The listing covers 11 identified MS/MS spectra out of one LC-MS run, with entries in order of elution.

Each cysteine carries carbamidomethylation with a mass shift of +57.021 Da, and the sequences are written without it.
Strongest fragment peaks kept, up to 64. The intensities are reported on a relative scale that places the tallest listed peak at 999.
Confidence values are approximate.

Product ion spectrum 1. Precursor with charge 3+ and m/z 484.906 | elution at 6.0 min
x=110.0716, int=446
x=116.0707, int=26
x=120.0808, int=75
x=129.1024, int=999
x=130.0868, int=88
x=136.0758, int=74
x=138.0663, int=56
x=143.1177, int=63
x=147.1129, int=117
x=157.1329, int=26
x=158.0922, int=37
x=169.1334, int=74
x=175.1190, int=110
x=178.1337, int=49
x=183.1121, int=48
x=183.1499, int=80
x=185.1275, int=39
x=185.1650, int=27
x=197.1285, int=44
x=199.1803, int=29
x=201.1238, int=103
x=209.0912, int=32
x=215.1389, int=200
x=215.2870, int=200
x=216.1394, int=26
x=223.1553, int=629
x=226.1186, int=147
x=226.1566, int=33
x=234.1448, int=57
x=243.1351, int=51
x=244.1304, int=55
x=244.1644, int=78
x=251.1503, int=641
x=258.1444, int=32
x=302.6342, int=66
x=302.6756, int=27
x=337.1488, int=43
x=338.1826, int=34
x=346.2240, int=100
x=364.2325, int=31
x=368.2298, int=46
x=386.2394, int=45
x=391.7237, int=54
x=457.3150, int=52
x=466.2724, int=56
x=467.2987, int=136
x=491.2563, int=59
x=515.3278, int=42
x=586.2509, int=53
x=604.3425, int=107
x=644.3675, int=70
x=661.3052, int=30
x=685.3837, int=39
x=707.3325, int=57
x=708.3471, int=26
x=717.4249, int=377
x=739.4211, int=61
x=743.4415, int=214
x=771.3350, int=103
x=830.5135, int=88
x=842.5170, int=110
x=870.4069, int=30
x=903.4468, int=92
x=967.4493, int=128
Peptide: LEDKPVGQYM[Oxidation]EK (90%)
Modifications: oxidation on M10
Chemical formula: C63H101N15O22S
Matched intensity: 27%
Species: Brachypodium distachyon
Annotation: 147.11: y1; 586.25: y4; 771.34: y6; 870.41: y7; 967.45: y8; 243.14: b2; 129.10: y1-H2O; 130.09: y1-NH3; 258.14: y2-H2O; 707.33: y6-CH4SO; 661.31: y11-H2O²⁺; 215.14: a2; 136.08: imm(Y)

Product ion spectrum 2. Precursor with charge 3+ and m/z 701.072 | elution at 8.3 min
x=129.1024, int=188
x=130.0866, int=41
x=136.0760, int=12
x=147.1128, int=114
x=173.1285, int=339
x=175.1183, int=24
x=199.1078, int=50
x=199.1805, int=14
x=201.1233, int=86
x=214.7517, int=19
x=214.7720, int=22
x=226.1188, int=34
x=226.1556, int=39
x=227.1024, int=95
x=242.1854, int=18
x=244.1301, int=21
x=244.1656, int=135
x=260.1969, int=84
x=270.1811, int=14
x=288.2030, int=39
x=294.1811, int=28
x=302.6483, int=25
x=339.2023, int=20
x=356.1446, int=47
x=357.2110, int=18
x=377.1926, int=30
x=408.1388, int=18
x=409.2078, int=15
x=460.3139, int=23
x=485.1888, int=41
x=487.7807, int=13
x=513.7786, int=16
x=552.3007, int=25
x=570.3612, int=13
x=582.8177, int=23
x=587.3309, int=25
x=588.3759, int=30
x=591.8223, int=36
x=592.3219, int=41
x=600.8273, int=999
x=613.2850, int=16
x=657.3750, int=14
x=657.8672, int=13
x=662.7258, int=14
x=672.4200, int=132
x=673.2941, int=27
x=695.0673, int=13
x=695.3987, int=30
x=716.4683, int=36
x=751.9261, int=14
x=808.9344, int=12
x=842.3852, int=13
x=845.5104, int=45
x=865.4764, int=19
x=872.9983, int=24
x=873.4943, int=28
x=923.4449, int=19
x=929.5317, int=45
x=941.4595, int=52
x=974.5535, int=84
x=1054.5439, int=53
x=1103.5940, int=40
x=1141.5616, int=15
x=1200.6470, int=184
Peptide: DKLNKYGRPLLGCTIKPK (90%)
Modifications: only the fixed ones
Chemical formula: C94H161N27O25S
Matched intensity: 24%
Annotation: 147.11: y1; 244.17: y2; 751.93: y13²⁺; 873.00: y15²⁺; 662.73: y17³⁺; 244.13: b2; 357.21: b3; 808.93: b14²⁺; 865.48: b15²⁺; 929.53: b16²⁺; 129.10: y1-H2O; 130.09: y1-NH3; 226.16: y2-H2O; 226.12: b2-H2O; 227.10: b2-NH3; 339.20: b3-H2O; 695.07: prec-H2O³⁺; 695.40: prec-NH3³⁺; 136.08: imm(Y); 873.49: y15²⁺ M+1
Likely also present: SLPEEEKQTVLK (2+), giving 201.12: b2; 260.20: y2; 460.31: y4; 588.38: y5; 716.47: y6; 845.51: y7; 941.46: b8; 974.55: y8; 1103.59: y9; 1200.65: y10

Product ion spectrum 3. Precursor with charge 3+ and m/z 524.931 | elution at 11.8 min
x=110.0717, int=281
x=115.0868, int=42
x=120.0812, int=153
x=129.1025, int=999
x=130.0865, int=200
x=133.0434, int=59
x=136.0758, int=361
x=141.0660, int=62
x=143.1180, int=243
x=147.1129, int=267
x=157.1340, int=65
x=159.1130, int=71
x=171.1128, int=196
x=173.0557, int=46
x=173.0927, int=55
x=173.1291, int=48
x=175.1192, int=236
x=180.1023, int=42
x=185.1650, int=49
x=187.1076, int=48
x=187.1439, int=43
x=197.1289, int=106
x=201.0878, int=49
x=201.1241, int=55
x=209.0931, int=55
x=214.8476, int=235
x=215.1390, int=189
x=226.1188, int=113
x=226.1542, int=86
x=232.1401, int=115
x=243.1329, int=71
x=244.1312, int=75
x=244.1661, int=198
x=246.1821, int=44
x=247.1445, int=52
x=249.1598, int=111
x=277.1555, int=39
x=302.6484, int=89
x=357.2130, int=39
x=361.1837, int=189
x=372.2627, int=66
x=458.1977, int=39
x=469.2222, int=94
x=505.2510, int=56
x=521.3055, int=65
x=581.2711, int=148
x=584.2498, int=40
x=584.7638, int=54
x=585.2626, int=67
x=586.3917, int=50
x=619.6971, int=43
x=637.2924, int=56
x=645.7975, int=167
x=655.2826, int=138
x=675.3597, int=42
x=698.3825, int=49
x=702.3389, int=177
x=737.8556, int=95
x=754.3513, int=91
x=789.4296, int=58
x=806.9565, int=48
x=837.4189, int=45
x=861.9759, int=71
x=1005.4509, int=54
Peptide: KYIYGGHVADYMR (90%)
Modifications: none
Chemical formula: C72H105N19O19S
Matched intensity: 19%
Annotation: 175.12: y1; 469.22: y3; 584.25: y4; 655.28: y5; 754.35: y6; 1005.45: y9; 584.76: y10²⁺; 110.07: imm(H); 136.08: imm(Y); 585.26: y10²⁺ M+1

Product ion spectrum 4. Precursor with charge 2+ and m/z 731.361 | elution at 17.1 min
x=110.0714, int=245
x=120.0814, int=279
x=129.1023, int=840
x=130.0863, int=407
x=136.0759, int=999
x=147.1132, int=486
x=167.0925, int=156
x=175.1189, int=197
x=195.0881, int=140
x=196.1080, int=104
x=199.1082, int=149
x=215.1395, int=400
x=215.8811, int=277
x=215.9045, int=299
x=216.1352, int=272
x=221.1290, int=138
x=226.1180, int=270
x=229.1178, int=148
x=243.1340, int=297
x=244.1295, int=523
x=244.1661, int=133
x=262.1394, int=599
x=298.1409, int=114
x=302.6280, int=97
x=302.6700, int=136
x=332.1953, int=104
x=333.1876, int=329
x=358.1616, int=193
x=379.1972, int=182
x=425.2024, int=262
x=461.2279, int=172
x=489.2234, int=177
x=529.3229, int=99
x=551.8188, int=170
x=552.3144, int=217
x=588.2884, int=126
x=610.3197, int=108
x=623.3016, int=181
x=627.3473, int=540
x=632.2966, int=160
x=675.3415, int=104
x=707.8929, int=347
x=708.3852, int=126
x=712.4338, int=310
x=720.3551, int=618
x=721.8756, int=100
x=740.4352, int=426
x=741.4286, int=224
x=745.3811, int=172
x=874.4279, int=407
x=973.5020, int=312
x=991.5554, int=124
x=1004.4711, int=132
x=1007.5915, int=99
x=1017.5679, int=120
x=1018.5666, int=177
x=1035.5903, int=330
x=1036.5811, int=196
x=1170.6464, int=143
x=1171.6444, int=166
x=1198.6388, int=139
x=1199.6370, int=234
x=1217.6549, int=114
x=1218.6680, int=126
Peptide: FFGHVEISPDGTR (99%)
Modifications: none
Chemical formula: C66H96N18O20
Matched intensity: 16%
Species: Brachypodium distachyon
Annotation: 175.12: y1; 333.19: y3; 632.30: y6; 745.38: y7; 874.43: y8; 973.50: y9; 489.22: b4; 588.29: b5; 461.23: a4; 110.07: imm(H); 120.08: imm(F)

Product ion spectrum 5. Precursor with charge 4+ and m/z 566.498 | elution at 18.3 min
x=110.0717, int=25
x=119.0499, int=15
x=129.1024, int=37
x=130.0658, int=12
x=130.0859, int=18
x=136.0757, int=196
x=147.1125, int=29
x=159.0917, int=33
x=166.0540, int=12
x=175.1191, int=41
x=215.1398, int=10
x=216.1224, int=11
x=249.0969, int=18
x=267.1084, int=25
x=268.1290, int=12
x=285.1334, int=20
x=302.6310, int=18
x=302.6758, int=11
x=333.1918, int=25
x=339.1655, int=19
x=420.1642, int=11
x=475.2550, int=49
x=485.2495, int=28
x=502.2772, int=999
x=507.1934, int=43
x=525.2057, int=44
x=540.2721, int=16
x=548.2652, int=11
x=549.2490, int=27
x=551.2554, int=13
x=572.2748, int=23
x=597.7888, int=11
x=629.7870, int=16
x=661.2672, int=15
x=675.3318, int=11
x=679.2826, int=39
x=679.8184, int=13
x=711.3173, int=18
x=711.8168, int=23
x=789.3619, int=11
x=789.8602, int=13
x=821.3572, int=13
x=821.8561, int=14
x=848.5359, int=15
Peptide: EHGNSPGYYDGRYWTM[Oxidation]WK (98%)
Modifications: oxidation on M16
Chemical formula: C103H135N27O30S
Matched intensity: 36%
Species: Brachypodium distachyon
Annotation: 147.11: y1; 333.19: y2; 572.27: y8²⁺; 629.79: y9²⁺; 711.32: y10²⁺; 821.36: y12²⁺; 267.11: b2; 525.21: b5; 679.28: b7; 129.10: y1-H2O; 130.09: y1-NH3; 540.27: y8-CH4SO²⁺; 597.79: y9-CH4SO²⁺; 789.36: y12-CH4SO²⁺; 249.10: b2-H2O; 420.16: b4-H2O; 507.19: b5-H2O; 302.63: b6-H2O²⁺; 661.27: b7-H2O; 110.07: imm(H); 136.08: imm(Y); 159.09: imm(W); 711.82: y10²⁺ M+1; 789.86: y12-CH4SO²⁺ M+1; 821.86: y12²⁺ M+1

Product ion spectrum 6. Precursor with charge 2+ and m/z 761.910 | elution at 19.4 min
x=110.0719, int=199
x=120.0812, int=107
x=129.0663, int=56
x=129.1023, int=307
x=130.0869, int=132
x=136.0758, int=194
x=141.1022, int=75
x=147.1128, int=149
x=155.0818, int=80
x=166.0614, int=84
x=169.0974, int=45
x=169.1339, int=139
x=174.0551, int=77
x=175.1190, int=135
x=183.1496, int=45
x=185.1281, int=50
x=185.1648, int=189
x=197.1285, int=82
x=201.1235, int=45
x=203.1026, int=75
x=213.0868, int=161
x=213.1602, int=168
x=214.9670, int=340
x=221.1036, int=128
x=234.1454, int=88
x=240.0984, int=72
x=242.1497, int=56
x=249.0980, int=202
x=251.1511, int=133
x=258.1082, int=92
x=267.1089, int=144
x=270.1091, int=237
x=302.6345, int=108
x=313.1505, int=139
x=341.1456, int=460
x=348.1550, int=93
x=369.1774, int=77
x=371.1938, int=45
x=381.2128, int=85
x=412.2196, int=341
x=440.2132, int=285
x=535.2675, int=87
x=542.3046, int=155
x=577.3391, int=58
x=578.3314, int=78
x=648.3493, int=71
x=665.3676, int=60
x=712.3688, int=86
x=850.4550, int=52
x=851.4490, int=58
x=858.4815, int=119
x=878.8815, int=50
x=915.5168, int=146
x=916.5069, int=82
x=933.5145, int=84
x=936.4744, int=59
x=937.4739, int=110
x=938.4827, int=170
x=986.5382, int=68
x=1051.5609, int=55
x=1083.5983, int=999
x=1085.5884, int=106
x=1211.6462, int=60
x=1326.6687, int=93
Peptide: VPDGAPAGPILVCTR (99%)
Modifications: only the fixed ones
Chemical formula: C66H111N19O20S
Matched intensity: 42%
Species: Brachypodium distachyon
Annotation: 175.12: y1; 535.27: y4; 648.35: y5; 858.48: y7; 915.52: y8; 986.54: y9; 1083.60: y10; 542.30: y10²⁺; 1211.65: y12; 1326.67: y13; 712.37: y14²⁺; 197.13: b2; 369.18: b4; 440.21: b5; 169.13: a2; 412.22: a5; 270.11: internal-PDG; 341.15: internal-PDGA

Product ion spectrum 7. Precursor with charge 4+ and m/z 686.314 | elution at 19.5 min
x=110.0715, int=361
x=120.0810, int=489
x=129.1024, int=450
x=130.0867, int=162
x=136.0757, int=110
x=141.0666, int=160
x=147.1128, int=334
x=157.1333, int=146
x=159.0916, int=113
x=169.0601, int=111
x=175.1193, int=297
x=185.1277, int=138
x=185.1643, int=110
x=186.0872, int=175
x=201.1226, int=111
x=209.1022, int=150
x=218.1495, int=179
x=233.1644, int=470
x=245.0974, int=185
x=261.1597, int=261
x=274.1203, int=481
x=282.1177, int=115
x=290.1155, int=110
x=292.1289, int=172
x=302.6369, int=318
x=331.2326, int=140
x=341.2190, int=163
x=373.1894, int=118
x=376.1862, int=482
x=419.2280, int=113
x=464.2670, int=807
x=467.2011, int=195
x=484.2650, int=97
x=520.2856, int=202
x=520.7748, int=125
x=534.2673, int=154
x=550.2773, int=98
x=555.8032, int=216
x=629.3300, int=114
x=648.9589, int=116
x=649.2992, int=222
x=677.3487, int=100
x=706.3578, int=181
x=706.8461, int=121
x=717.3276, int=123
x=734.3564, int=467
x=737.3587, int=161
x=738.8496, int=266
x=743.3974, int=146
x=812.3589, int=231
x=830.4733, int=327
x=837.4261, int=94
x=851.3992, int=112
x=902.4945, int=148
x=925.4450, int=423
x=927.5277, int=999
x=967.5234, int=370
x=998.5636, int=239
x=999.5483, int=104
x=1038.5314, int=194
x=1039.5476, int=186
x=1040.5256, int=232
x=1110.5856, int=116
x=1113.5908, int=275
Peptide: ANSGHPGLPM[Oxidation]GCAPM[Oxidation]GHILYDEVMR (90%)
Modifications: oxidation on M10 and oxidation on M15
Chemical formula: C115H180N34O36S4
Matched intensity: 28%
Species: Brachypodium distachyon
Annotation: 175.12: y1; 534.27: y4; 649.30: y5; 812.36: y6; 925.45: y7; 1038.53: y8; 738.85: y12²⁺; 186.09: b2; 467.20: b5; 734.36: b8; 169.06: b2-NH3; 274.12: b6-NH3²⁺; 717.33: b8-NH3; 706.36: a8; 282.12: internal-SGH; 110.07: imm(H); 136.08: imm(Y)

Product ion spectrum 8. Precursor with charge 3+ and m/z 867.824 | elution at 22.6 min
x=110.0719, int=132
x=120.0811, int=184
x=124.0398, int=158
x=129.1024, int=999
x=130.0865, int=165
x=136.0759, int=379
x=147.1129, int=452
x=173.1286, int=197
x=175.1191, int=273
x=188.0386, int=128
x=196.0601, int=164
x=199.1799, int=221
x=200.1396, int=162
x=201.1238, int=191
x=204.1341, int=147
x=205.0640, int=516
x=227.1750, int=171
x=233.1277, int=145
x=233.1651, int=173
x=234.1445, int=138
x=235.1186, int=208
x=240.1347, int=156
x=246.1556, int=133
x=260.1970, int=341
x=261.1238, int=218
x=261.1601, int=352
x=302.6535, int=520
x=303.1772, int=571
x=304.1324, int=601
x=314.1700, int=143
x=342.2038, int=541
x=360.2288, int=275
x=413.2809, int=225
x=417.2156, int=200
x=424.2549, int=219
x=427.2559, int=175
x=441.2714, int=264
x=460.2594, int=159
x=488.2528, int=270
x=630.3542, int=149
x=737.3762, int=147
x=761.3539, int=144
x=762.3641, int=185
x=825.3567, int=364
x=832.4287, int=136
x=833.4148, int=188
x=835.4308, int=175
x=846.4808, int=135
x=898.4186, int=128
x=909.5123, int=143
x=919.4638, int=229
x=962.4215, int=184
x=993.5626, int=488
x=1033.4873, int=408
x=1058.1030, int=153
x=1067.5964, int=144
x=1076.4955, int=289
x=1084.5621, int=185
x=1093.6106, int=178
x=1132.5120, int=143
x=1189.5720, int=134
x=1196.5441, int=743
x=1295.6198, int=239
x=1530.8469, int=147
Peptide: GM[Oxidation]VLAKPGSITPHTKFEAVVYVLK (90%)
Modifications: oxidation on M2
Chemical formula: C121H197N29O32S
Matched intensity: 32%
Species: Brachypodium distachyon
Annotation: 147.11: y1; 260.20: y2; 993.56: y18²⁺; 205.06: b2; 304.13: b3; 417.22: b4; 488.25: b5; 129.10: y1-H2O; 130.09: y1-NH3; 240.13: b3-CH4SO; 424.25: b5-CH4SO; 460.26: a5; 110.07: imm(H); 120.08: imm(F); 136.08: imm(Y)

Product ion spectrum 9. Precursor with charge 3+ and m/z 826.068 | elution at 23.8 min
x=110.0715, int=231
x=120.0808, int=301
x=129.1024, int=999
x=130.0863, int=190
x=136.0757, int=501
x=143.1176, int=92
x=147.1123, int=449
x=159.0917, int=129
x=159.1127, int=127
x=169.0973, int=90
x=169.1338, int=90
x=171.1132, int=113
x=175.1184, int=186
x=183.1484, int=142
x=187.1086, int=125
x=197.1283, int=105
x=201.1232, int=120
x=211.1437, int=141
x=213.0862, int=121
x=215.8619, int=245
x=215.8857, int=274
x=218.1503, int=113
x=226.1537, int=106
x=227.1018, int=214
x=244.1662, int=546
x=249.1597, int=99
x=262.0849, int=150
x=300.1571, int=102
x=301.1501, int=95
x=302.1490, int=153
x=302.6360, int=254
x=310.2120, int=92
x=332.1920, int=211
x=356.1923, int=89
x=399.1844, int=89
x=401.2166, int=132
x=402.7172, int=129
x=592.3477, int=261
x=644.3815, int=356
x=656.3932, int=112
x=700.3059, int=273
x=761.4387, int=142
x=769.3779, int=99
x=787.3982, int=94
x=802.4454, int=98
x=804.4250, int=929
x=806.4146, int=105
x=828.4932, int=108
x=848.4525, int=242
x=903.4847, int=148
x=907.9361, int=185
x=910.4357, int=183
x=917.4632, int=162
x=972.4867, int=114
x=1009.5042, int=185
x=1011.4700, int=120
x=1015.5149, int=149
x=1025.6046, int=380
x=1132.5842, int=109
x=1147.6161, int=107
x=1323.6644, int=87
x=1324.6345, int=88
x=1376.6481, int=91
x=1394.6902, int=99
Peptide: VSNM[Oxidation]TIWGNHSTTQVPDFLNAK (90%)
Modifications: oxidation on M4
Chemical formula: C108H166N30O35S
Matched intensity: 42%
Species: Brachypodium distachyon
Annotation: 147.11: y1; 218.15: y2; 332.19: y3; 592.35: y5; 804.43: y7; 402.72: y7²⁺; 903.48: y8; 1132.58: y10; 907.94: y16²⁺; 187.11: b2; 301.15: b3; 129.10: y1-H2O; 130.09: y1-NH3; 201.12: y2-NH3; 787.40: y7-NH3; 169.10: b2-H2O; 159.11: a2; 401.22: internal-TIW; 110.07: imm(H); 120.08: imm(F); 159.09: imm(W)

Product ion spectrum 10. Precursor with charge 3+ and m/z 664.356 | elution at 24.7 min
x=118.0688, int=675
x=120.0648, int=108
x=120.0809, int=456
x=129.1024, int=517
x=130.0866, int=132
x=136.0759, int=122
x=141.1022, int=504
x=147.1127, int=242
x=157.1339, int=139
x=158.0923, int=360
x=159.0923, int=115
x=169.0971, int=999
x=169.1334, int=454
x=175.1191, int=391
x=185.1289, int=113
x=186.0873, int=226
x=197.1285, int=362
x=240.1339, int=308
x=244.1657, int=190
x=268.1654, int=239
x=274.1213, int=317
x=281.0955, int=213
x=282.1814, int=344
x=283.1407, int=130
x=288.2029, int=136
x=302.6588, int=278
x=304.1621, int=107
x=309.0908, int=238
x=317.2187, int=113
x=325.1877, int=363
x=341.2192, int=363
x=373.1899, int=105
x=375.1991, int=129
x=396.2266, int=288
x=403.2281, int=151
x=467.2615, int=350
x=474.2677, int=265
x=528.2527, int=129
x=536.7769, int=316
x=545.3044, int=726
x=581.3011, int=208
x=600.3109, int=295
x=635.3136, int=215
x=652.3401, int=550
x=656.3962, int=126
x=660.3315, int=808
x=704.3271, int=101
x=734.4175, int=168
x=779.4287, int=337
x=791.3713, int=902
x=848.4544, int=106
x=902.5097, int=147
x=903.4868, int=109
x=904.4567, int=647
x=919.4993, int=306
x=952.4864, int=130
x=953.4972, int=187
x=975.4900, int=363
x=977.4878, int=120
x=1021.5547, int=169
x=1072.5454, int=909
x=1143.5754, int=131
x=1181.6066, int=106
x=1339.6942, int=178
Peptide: NAPVQAAPVAPALMDAAVER (99%)
Modifications: none
Chemical formula: C86H143N25O27S
Matched intensity: 66%
Species: Brachypodium distachyon
Annotation: 175.12: y1; 304.16: y2; 403.23: y3; 474.27: y4; 545.30: y5; 660.33: y6; 791.37: y7; 904.46: y8; 975.49: y9; 1072.55: y10; 536.78: y10²⁺; 1143.58: y11; 1339.69: y13; 903.49: y18²⁺; 186.09: b2; 283.14: b3; 581.30: b6; 652.34: b7; 848.45: b9; 919.50: b10; 635.31: b7-NH3; 158.09: a2; 141.10: internal-AP-CO; 157.13: internal-AL-CO; 169.10: internal-AP; 169.13: internal-PV-CO; 185.13: internal-AL; 197.13: internal-PV; 240.13: internal-AAP; 268.17: internal-APV; 282.18: internal-PAL; 325.19: internal-PVQ; 396.23: internal-APVQ; 467.26: internal-PVQAA

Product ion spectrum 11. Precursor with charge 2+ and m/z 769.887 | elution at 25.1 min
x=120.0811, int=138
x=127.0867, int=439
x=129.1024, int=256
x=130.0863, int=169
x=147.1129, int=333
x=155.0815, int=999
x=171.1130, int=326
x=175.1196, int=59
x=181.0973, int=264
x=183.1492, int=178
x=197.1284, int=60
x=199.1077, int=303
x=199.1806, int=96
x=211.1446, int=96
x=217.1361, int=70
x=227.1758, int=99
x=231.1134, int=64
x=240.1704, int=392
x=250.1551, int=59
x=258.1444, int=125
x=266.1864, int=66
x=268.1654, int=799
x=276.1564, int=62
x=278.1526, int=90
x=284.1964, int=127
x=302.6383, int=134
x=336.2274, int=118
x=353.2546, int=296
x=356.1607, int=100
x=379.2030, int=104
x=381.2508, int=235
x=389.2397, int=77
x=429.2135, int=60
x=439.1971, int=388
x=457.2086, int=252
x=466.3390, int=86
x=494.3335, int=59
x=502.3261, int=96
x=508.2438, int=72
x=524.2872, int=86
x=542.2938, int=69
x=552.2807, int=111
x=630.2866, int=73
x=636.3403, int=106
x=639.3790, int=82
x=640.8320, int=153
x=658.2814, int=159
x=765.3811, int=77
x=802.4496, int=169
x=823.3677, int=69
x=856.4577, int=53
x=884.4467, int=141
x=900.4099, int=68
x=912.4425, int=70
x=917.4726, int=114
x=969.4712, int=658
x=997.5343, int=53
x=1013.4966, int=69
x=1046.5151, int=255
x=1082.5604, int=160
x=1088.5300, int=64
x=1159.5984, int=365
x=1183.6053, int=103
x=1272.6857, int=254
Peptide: [Gln->pyro-Glu]-QFPTIGFEKETMK (99%)
Modifications: cyclisation to pyroglutamate on the N-terminus
Chemical formula: C71H107N15O21S
Matched intensity: 31%
Species: Brachypodium distachyon
Annotation: 147.11: y1; 278.15: y2; 379.20: y3; 508.24: y4; 636.34: y5; 765.38: y6; 912.44: y7; 969.47: y8; 1082.56: y9; 1183.61: y10; 640.83: y11²⁺; 356.16: b3; 457.21: b4; 129.10: y1-H2O; 130.09: y1-NH3; 439.20: b4-H2O; 552.28: b5-H2O; 231.11: a2; 429.21: a4; 120.08: imm(F)

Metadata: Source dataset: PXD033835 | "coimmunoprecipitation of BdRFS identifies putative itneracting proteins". The sample was taken from Brachypodium distachyon. Conditions of this sample: material: leaf; health: healthy; extract: co-immunoprecipitation eluate, in-gel trypsin digest. Digested with trypsin. Peptides were fragmented with HCD and the spectra were recorded on Q Exactive HF.